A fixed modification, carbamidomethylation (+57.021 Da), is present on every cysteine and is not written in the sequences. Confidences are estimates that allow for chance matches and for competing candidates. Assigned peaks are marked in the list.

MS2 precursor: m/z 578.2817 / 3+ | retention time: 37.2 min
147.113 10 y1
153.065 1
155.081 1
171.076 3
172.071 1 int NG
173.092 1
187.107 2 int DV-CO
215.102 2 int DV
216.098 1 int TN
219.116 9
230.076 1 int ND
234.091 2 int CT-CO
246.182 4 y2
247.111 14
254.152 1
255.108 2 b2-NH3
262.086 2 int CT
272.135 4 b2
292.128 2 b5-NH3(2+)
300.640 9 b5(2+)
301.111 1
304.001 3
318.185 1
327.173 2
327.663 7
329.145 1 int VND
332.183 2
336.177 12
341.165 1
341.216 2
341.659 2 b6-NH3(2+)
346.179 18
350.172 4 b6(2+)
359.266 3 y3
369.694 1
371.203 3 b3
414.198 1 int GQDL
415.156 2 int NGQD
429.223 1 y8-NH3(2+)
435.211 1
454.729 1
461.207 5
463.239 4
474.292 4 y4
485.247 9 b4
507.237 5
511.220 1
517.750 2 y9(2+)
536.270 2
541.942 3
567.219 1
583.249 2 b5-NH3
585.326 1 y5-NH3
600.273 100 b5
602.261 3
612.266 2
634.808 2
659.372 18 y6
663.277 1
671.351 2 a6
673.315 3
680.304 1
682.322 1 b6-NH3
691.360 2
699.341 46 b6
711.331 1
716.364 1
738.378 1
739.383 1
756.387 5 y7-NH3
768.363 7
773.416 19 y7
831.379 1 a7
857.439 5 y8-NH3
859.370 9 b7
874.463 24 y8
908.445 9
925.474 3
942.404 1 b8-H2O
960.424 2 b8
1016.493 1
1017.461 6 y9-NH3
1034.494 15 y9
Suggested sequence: DRVNDVCTNGQDLVK
How sure: 0.99
Other contenders: none close
Modifications: only the fixed ones
Theoretical neutral mass: 1731.8210 Da
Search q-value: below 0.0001
From protein: Spectrin alpha chain, non-erythrocytic 1 (SPTAN1, A0A3Q1N827)
Protein positions: 1929-1943
Species: Bos taurus
Order not fixed by the main ion series: D1-R2, G10-Q11

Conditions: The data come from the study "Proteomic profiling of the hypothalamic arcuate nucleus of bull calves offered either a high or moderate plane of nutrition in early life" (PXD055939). The sample derives from Bos taurus. Sample details: material: hypothalamic arcuate nucleus. Digestion enzyme: trypsin. Spectra from Q Exactive HF, fragmentation method HCD.